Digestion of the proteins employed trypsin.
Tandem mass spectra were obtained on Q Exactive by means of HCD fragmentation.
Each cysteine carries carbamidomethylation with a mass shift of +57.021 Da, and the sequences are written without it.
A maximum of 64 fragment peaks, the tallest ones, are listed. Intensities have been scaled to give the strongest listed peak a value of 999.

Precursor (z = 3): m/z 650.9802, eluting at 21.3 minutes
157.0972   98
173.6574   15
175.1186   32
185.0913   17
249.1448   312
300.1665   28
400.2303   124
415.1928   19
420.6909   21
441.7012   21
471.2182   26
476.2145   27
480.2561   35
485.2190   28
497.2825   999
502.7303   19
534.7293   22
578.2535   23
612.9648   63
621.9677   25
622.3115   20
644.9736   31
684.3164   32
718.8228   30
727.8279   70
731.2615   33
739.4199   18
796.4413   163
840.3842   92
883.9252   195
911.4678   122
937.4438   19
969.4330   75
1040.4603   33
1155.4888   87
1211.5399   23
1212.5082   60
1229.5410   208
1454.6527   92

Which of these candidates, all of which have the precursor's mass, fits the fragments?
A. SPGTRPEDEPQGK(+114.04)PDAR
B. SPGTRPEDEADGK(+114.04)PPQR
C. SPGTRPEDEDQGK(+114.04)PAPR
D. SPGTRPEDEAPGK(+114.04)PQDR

Candidate B: SPGTRPEDEADGK(+114.04)PPQR. Compare the matched b and y ions: 7 for A, 19 for B, 9 for C and 9 for D.

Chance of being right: 99%
Peak annotations:
157.0972: a2
175.1186: y1
185.0913: b2
249.1448: y4 2+
300.1665: int GK(+114.04)
400.2303: y3
415.1928: int DGK(+114.04)
420.6909: b8 2+
476.2145: b9-H2O 2+
480.2561: y4-NH3
485.2190: b9 2+
497.2825: y4
578.2535: b11 2+
621.9677: y16 3+
644.9736: prec-H2O 3+
718.8228: b13-H2O 2+
727.8279: b13 2+
739.4199: y5
796.4413: y6
840.3842: b8
883.9252: y15 2+
911.4678: y7
969.4330: b9
1040.4603: b10
1155.4888: b11
1212.5082: b12
1454.6527: b13